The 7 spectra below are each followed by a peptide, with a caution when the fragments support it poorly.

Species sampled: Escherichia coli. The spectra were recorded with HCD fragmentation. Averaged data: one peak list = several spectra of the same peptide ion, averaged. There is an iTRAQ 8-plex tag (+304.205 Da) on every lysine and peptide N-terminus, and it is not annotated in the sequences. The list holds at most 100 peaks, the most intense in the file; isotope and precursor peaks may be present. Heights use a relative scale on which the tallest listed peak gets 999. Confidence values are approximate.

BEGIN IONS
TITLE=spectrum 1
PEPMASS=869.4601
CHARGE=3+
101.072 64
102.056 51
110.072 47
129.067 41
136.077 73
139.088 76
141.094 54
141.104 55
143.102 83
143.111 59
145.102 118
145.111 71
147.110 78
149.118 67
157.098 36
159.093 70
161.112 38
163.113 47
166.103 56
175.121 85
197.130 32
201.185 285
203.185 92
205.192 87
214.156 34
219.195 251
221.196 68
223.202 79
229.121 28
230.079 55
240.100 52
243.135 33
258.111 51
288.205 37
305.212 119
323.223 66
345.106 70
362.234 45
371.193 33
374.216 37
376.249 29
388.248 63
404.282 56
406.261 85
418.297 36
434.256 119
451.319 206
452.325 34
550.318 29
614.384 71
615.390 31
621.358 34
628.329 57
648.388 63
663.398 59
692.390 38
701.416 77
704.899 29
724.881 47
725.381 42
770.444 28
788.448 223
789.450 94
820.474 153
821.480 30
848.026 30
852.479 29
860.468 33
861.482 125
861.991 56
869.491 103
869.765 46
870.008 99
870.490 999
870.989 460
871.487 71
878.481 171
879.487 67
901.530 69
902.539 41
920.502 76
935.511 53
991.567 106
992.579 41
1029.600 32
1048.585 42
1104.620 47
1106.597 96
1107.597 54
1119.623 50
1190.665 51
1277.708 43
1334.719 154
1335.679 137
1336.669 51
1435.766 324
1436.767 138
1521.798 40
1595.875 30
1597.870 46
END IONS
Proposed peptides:
- ELTTEIDN[Deamidated]NIEQISSYK (0.75)
- ELTTEIDNN[Deamidated]IEQISSYK (0.20)
Peak labels for the first candidate: 101.072 is imm Q; 102.056 is imm E; 136.077 is imm Y; 305.212 is intact tag; 345.106 is internal DN[Deamidated]N; 371.193 is internal IEQ; 406.261 is a1; 434.256 is b1; 451.319 is y1; 452.325 is y1 iso1; 614.384 is y2; 615.390 is y2 iso1; 648.388 is b3; 701.416 is y3; 770.444 is y4-H2O; 788.448 is y4; 789.450 is y4 iso1; 860.468 is b5-H2O; 878.481 is b5; 879.487 is b5 iso1; 901.530 is y5; 902.539 is y5 iso1; 991.567 is b6; 992.579 is b6 iso1; 1029.600 is y6; 1106.597 is b7; 1107.597 is b7 iso1; 1335.679 is b9; 1336.669 is b9 iso1

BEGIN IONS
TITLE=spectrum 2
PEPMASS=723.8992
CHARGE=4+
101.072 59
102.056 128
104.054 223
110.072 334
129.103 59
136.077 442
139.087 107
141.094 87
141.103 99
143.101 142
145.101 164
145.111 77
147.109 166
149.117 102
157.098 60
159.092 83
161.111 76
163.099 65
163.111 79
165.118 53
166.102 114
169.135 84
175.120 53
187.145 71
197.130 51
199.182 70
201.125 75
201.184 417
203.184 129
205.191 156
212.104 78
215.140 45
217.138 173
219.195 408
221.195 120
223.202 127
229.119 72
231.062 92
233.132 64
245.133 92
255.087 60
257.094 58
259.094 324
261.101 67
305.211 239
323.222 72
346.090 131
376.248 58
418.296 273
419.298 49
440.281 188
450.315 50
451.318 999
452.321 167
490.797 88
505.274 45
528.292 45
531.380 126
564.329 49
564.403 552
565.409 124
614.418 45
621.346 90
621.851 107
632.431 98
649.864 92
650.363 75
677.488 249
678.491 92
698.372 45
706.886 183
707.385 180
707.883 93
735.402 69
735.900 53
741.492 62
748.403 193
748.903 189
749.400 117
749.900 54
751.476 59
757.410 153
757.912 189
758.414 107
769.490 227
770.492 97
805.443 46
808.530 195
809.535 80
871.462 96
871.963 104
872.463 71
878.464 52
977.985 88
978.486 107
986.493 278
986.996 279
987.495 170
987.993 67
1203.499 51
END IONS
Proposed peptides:
- IITHPNFNGNTLDN[Deamidated]DIMLIK (0.95)
Bond coverage: 16 of 19
Peak labels: 104.054 is imm M; 110.072 is imm H; 187.145 is internal IT-CO; 197.130 is internal IT-H2O; 201.125 is internal LD-CO; 212.104 is internal PN; 215.140 is internal IT; 217.138 is internal IM-CO; 229.119 is internal LD; 231.062 is internal DN[Deamidated]; 245.133 is internal IM; 305.211 is intact tag; 346.090 is internal DN[Deamidated]D; 376.248 is b4-H2O(2+); 418.296 is b1; 419.298 is b1 iso1; 451.318 is y1; 452.321 is y1 iso1; 490.797 is b6(2+); 531.380 is b2; 564.329 is b7(2+); 564.403 is y2; 565.409 is y2 iso1; 614.418 is b3-H2O; 621.346 is b8(2+); 621.851 is b8(2+) iso1; 632.431 is b3; 649.864 is b9(2+); 650.363 is b9(2+) iso1; 677.488 is y3; 678.491 is y3 iso1; 698.372 is b10-NH3(2+); 706.886 is b10(2+); 707.385 is b10(2+) iso1; 707.883 is b10(2+) iso2; 741.492 is a4; 748.403 is b11-H2O(2+); 748.903 is b11-H2O(2+) iso1; 749.400 is b11-H2O(2+) iso2; 749.900 is b11-H2O(2+) iso3; 751.476 is b4-H2O; 757.410 is b11(2+); 757.912 is b11(2+) iso1; 758.414 is b11(2+) iso2; 769.490 is b4; 770.492 is b4 iso1; 805.443 is b12-NH3(2+); 808.530 is y4; 809.535 is y4 iso1; 871.462 is b13(2+); 871.963 is b13(2+) iso1; 872.463 is b13(2+) iso2; 977.985 is b15-NH3(2+); 978.486 is b15-NH3(2+) iso1; 986.493 is b15(2+); 986.996 is b15(2+) iso1; 987.495 is b15(2+) iso2; 987.993 is b15(2+) iso3

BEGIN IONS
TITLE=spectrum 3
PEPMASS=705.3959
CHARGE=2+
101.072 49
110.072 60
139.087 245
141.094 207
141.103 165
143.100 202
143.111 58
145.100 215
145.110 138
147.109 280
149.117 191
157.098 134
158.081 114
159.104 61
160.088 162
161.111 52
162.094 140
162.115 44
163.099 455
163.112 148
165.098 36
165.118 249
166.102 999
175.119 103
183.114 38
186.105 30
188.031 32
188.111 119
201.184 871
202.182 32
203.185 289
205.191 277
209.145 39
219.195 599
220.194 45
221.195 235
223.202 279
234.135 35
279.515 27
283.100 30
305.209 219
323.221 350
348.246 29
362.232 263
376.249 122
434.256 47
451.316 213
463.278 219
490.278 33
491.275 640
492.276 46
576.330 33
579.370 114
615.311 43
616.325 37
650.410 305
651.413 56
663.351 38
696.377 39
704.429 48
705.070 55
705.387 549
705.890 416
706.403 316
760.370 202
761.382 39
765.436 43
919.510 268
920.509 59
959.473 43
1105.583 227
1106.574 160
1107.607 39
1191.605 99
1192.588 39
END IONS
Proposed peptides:
- GEPGDAGAK (0.99)
Bond coverage: 6 of 8
Peak labels: 305.209 is intact tag; 362.232 is b1; 451.316 is y1; 463.278 is a2; 491.275 is b2; 492.276 is b2 iso1; 579.370 is y3; 650.410 is y4; 651.413 is y4 iso1; 696.377 is precursor-H2O(2+); 705.387 is precursor(2+); 705.890 is precursor(2+) iso1; 706.403 is precursor(2+) iso2; 760.370 is b5; 761.382 is b5 iso1; 765.436 is y5; 919.510 is y7; 920.509 is y7 iso1; 959.473 is b8

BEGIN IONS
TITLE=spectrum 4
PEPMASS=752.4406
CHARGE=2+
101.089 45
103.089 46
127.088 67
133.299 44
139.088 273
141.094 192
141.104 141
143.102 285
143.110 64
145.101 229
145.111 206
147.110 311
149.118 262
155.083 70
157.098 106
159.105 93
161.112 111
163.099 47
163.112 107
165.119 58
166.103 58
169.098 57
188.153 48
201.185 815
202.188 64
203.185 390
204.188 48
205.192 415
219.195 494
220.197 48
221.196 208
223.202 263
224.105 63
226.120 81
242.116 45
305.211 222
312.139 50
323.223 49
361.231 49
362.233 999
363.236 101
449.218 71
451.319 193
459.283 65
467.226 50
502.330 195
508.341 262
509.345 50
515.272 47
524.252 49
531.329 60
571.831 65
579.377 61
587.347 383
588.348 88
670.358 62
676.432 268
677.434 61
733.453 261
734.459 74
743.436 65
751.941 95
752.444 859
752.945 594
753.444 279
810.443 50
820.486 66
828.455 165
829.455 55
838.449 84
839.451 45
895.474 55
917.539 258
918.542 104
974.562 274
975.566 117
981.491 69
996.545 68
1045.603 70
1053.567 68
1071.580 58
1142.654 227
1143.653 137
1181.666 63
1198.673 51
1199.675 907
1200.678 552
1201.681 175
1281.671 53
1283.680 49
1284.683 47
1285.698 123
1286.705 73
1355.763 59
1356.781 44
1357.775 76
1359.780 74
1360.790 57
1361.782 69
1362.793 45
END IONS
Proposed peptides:
- GPAGPSGPAGK (0.99)
Bond coverage: 10 of 10
Peak labels: 224.105 is internal GPS-H2O; 226.120 is internal PAG; 242.116 is internal GPS; 305.211 is intact tag; 362.233 is b1; 363.236 is b1 iso1; 451.319 is y1; 467.226 is internal PAGPSG; 502.330 is a3; 508.341 is y2; 509.345 is y2 iso1; 571.831 is y10(2+); 579.377 is y3; 587.347 is b4; 588.348 is b4 iso1; 676.432 is y4; 677.434 is y4 iso1; 733.453 is y5; 734.459 is y5 iso1; 743.436 is precursor-H2O(2+); 752.444 is precursor(2+); 752.945 is precursor(2+) iso1; 753.444 is precursor(2+) iso2; 810.443 is b7-H2O; 820.486 is y6; 828.455 is b7; 829.455 is b7 iso1; 917.539 is y7; 918.542 is y7 iso1; 974.562 is y8; 975.566 is y8 iso1; 996.545 is b9; 1045.603 is y9; 1053.567 is b10; 1142.654 is y10; 1143.653 is y10 iso1

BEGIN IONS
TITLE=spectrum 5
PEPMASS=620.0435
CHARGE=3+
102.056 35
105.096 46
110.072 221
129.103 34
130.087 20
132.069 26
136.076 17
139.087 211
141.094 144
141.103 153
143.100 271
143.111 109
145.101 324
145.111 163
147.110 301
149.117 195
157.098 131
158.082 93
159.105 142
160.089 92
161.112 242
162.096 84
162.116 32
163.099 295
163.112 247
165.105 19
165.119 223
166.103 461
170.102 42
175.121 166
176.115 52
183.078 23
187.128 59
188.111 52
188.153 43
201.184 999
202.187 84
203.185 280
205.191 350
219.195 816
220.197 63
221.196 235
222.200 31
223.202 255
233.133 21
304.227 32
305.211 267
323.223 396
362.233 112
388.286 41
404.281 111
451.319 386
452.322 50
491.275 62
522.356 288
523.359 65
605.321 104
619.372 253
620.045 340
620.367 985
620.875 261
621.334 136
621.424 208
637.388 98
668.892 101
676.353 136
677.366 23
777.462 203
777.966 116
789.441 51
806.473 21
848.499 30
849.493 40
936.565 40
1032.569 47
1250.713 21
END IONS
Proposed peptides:
- GENALKDAK (0.90)
Bond coverage: 8 of 8
Peak labels: 102.056 is imm E; 305.211 is intact tag; 362.233 is b1; 451.319 is y1; 452.322 is y1 iso1; 491.275 is b2; 522.356 is y2; 523.359 is y2 iso1; 605.321 is b3; 619.372 is y3-H2O; 620.045 is precursor(3+); 637.388 is y3; 668.892 is b7(2+); 676.353 is b4; 677.366 is b4 iso1; 789.441 is b5

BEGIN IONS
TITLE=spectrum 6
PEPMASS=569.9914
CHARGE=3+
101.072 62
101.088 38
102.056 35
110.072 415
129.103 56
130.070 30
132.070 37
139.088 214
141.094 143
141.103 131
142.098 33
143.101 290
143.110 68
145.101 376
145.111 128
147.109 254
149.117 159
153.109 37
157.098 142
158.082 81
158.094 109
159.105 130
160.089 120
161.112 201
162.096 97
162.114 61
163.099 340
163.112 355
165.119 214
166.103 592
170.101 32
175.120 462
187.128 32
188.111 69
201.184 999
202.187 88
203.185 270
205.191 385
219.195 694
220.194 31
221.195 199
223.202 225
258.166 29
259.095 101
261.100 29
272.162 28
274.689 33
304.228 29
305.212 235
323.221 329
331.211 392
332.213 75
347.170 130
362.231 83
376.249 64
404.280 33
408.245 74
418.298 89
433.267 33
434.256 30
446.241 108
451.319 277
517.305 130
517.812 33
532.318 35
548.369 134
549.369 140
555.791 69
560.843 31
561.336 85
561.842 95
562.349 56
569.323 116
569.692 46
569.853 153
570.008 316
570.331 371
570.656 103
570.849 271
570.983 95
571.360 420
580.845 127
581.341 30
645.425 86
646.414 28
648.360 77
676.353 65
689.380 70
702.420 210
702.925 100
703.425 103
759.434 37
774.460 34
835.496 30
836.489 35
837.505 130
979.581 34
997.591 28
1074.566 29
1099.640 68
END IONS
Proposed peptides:
- GADGAPGKDGVR (0.99)
Bond coverage: 7 of 11
Peak labels: 158.094 is y1-NH3; 166.103 is y3(2+); 175.120 is y1; 305.212 is intact tag; 331.211 is y3; 332.213 is y3 iso1; 362.231 is b1; 433.267 is b2; 446.241 is y4; 580.845 is y9(2+); 581.341 is y9(2+) iso1; 648.360 is a5; 676.353 is b5; 689.380 is b9(2+)

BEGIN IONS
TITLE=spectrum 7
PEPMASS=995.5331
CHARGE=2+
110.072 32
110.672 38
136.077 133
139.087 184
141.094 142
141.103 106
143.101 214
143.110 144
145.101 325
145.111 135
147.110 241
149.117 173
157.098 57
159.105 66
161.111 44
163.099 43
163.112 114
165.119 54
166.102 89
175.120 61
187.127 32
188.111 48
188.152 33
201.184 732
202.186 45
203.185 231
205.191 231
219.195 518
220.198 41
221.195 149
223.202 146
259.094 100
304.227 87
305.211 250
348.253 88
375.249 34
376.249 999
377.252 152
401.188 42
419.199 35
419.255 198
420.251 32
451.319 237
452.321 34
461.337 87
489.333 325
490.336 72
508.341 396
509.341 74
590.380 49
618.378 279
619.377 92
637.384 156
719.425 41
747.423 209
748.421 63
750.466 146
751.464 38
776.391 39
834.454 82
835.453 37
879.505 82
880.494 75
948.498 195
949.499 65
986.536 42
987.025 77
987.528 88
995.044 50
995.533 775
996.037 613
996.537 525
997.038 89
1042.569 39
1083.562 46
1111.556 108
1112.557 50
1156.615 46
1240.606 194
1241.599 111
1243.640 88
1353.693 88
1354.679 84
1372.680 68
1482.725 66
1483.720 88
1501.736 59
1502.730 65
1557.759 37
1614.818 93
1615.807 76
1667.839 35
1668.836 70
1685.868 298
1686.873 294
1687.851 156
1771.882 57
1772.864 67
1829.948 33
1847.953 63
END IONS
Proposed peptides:
- ALEESNYELEGK (0.99)
Bond coverage: 11 of 11
Peak labels: 136.077 is imm Y; 259.094 is internal EE; 305.211 is intact tag; 348.253 is a1; 376.249 is b1; 377.252 is b1 iso1; 451.319 is y1; 452.321 is y1 iso1; 461.337 is a2; 489.333 is b2; 490.336 is y2-H2O; 508.341 is y2; 509.341 is y2 iso1; 590.380 is a3; 618.378 is b3; 619.377 is y3-H2O; 637.384 is y3; 719.425 is a4; 747.423 is b4; 748.421 is b4 iso1; 750.466 is y4; 751.464 is y4 iso1; 834.454 is b5; 835.453 is b5 iso1; 879.505 is y5; 880.494 is y5 iso1; 948.498 is b6; 949.499 is b6 iso1; 986.536 is precursor-H2O(2+); 987.025 is precursor-NH3(2+); 987.528 is precursor-NH3(2+) iso1; 995.533 is precursor(2+); 996.037 is precursor(2+) iso1; 996.537 is precursor(2+) iso2; 997.038 is precursor(2+) iso3; 1042.569 is y6; 1083.562 is a7; 1111.556 is b7; 1112.557 is b7 iso1; 1156.615 is y7; 1240.606 is b8; 1241.599 is b8 iso1; 1243.640 is y8; 1353.693 is b9; 1354.679 is y9-H2O; 1372.680 is y9; 1482.725 is b10; 1483.720 is y10-H2O; 1501.736 is y10; 1502.730 is y10 iso1; 1614.818 is y11; 1615.807 is y11 iso1